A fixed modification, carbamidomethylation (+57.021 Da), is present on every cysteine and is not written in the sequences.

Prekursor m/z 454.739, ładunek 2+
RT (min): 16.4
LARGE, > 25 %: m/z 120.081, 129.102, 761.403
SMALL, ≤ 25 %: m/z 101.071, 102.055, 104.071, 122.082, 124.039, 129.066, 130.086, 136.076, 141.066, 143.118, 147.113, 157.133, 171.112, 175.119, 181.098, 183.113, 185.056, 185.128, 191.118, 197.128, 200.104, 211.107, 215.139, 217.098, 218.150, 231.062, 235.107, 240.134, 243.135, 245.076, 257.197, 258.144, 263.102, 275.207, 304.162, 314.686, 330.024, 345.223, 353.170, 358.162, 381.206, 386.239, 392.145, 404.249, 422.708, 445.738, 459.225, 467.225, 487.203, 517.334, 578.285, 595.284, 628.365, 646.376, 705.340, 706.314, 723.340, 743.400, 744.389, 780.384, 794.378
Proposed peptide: FDEIEKK
Estimated confidence: 0.99
Other possibilities: none in contention
Mods: none; Bonds covered: 6 of 6; Neutral mass: 907.463 Da
Interpreted peaks:
147.113: y1
275.207: y2
404.249: y3
517.334: y4
646.376: y5
761.403: y6
381.206: y6²⁺
263.102: b2
392.145: b3
129.102: y1-H2O
130.086: y1-NH3
257.197: y2-H2O
386.239: y3-H2O
628.365: y5-H2O
314.686: y5-H2O²⁺
235.107: a2
445.738: p-H2O²⁺
215.139: int(EI-CO)
240.134: int(EK-H2O)
243.135: int(EI)
245.076: int(DE)
258.144: int(EK)
358.162: int(DEI)
487.203: int(DEIE)
102.055: immonium E
120.081: immonium F

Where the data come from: organism=Marchantia polymorpha. Sample conditions: run type: fraction series; material: thallus with rhizoids; pooled conditions: Tak-1, Tak-2, Mpfer-1, Mpmri-1; extract: strong cation exchange fractionation; fraction: SCX fraction 6. Proteolysis was carried out with trypsin. Acquisition: HCD on Q Exactive Plus.